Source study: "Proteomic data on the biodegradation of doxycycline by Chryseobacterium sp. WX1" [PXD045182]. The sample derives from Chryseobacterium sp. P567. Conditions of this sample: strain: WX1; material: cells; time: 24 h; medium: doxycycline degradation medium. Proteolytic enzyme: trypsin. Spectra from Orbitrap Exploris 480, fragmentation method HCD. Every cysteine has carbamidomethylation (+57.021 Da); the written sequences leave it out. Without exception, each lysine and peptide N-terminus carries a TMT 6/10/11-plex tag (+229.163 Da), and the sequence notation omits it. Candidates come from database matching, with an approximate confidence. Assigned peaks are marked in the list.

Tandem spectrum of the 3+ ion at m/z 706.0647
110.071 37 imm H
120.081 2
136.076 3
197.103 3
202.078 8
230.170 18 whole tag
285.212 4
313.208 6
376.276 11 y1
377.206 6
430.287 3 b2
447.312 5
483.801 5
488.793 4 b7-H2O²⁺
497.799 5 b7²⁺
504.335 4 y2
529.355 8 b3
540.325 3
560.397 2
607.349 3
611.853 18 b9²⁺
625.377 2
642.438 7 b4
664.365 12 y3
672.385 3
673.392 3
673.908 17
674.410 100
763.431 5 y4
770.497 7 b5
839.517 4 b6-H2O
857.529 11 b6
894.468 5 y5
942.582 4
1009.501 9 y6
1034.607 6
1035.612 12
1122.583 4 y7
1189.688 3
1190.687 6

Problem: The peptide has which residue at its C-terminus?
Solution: That is lysine (K).

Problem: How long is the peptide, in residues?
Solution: Number of residues: 14.

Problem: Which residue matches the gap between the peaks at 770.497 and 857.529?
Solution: The gap is 87.032, which matches serine (S), residue mass 87.032.

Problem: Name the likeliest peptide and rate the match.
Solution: {"SIVLQSHLDMVCQK": "fairly high, 90%"}

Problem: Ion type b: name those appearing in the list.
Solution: b2, b3, b4, b5, b6, b7 and b9.

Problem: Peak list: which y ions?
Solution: y1, y2, y3, y4, y5, y6 and y7.

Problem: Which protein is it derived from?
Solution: Cytosol non-specific dipeptidase (EG352_20125, A0AAD1DXF7, Chryseobacterium indologenes), residues 69 to 82; the same sequence is also encoded elsewhere (other genes: 1).